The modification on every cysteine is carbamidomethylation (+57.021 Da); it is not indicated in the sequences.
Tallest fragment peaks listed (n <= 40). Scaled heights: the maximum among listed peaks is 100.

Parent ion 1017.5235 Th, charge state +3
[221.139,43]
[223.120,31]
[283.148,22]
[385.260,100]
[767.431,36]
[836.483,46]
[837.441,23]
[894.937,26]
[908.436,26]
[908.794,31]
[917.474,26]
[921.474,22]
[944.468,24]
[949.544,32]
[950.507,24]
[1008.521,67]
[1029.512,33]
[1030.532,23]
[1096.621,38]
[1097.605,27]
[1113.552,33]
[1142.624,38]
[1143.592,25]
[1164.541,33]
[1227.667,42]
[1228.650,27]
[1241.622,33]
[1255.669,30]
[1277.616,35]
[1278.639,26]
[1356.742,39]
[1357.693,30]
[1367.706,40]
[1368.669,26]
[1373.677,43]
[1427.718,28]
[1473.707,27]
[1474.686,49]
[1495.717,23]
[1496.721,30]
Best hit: IVDPAHETTAELMNTAEMFLSNHIPLR
Confidence: strong
PTMs: none
Monoisotopic mass: 3049.5001 Da
Precursor error: +15.9 ppm
Share of listed intensity explained: 31%
Bond coverage: 9 of 26
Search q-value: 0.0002
Protein: UDP-glucose:glycoprotein glucosyltransferase 1 (UGGT1, Q9NYU2)
Location: 502-528
Species: Homo sapiens
Cleavage: one end was not made by the enzyme
Explained peaks: 385.26 is y3; 836.48 is y7; 949.54 is y8; 1008.52 is y17^2+; 1096.62 is y9; 1164.54 is b11; 1227.67 is y10; 1277.62 is b12; 1427.72 is y12

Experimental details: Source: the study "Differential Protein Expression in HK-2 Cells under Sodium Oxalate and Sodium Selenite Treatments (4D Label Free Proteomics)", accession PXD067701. Sample species: Homo sapiens. Sample details: strain: HK-2; material: cells. The digest was prepared with trypsin. Instrument used: Q Exactive. Fragmentation used: HCD.